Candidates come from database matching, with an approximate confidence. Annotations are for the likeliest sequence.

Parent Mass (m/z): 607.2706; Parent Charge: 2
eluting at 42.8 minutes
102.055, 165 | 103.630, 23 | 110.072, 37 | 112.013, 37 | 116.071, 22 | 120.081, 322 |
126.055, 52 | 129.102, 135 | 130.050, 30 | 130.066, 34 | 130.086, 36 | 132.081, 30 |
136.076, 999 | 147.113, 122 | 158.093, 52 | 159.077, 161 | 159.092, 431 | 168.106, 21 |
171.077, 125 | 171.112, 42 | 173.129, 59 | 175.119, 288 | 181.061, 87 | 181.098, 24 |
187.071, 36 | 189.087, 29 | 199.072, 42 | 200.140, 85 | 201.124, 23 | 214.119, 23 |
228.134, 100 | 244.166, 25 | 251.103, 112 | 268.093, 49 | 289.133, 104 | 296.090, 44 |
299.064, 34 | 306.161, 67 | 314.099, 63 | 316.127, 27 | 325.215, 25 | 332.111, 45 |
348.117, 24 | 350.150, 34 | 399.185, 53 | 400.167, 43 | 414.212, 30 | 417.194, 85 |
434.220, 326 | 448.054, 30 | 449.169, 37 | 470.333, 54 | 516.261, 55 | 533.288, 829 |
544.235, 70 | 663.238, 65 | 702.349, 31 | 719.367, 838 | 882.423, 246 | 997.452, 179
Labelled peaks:
102.055 → a1
136.076 → immonium Y
158.093 → y1-NH3
159.092 → immonium W
175.119 → y1
189.087 → a2
199.072 → b2-H2O
200.140 → internal VQ-CO
228.134 → internal VQ
289.133 → y2-NH3
306.161 → y2
314.099 → b3-H2O
332.111 → b3
350.150 → internal YW
414.212 → internal WVQ
417.194 → y3-NH3
434.220 → y3
516.261 → y4-NH3
533.288 → y4
663.238 → b5-H2O
702.349 → y5-NH3
719.367 → y5
882.423 → y6
997.452 → y7
Match: ESDYWVQMR (99%)
Chemical formula: C53H76N14O17S
Monoisotopic mass: 1212.5234 Da
Share of listed intensity explained: 71%
Backbone bonds with an ion: 7 of 8
Measured neutral mass: 1212.527 Da

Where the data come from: Conditions of this sample: organism: Treponema pedis; material: cell pellet. The digesting enzyme was trypsin. The spectra were recorded on Q Exactive.